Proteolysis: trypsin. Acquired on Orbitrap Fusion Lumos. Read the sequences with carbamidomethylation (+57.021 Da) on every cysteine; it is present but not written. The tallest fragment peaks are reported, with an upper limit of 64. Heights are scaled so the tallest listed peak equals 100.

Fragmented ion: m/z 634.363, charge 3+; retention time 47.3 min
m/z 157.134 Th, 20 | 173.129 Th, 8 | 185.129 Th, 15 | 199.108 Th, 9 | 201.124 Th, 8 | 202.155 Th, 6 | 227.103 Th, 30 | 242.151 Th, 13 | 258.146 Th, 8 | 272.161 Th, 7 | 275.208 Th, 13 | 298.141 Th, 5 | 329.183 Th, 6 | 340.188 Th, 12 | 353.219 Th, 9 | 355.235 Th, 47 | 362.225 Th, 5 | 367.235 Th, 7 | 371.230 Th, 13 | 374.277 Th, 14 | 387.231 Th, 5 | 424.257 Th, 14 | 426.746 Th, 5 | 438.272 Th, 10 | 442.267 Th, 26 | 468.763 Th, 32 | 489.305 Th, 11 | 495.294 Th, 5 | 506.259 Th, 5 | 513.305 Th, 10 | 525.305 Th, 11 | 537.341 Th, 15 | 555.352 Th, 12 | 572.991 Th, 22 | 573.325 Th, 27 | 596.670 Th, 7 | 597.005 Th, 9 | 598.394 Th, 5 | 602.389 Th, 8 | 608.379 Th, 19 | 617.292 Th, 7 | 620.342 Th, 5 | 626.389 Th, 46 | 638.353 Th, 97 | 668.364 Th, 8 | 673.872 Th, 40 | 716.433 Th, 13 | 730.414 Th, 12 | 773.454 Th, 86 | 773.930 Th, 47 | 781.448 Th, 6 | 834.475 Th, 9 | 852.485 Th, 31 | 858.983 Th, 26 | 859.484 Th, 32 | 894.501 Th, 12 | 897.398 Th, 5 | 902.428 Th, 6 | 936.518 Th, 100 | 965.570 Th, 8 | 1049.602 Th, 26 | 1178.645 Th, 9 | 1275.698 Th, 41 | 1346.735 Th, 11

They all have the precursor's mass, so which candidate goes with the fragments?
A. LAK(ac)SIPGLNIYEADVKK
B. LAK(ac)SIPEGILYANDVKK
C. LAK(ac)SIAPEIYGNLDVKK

The answer is C.

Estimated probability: 0.85
Interpreted peaks:
m/z 157.134: a2
m/z 173.129: int(SI-CO)
m/z 185.129: b2
m/z 199.108: int(PE-CO)
m/z 201.124: int(SI)
m/z 227.103: int(PE)
m/z 242.151: int(AK(ac))
m/z 258.146: int(K(ac)S)
m/z 272.161: int(SIA)
m/z 275.208: y2
m/z 298.141: int(APE)
m/z 329.183: int(AK(ac)S)
m/z 340.188: int(PEI)
m/z 353.219: b7-H2O^2
m/z 355.235: b3
m/z 362.225: b7^2
m/z 371.230: int(K(ac)SI)
m/z 374.277: y3
m/z 387.231: y7^2
m/z 424.257: b4-H2O
m/z 426.746: b8^2
m/z 442.267: b4
m/z 468.763: y8^2
m/z 489.305: y4
m/z 525.305: y9^2
m/z 537.341: b5-H2O
m/z 555.352: b5
m/z 572.991: y15^3
m/z 573.325: y15^3+i
m/z 596.670: y16^3
m/z 597.005: y16^3+i
m/z 598.394: a6
m/z 602.389: y5
m/z 608.379: b6-H2O
m/z 626.389: b6
m/z 638.353: y11^2
m/z 673.872: y12^2
m/z 716.433: y6
m/z 730.414: y13^2
m/z 773.454: y7
m/z 773.930: y14^2
m/z 834.475: b8-H2O
m/z 852.485: b8
m/z 858.983: y15^2
m/z 859.484: y15^2+i
m/z 894.501: y16^2
m/z 936.518: y8
m/z 965.570: b9
m/z 1049.602: y9
m/z 1178.645: y10
m/z 1275.698: y11
m/z 1346.735: y12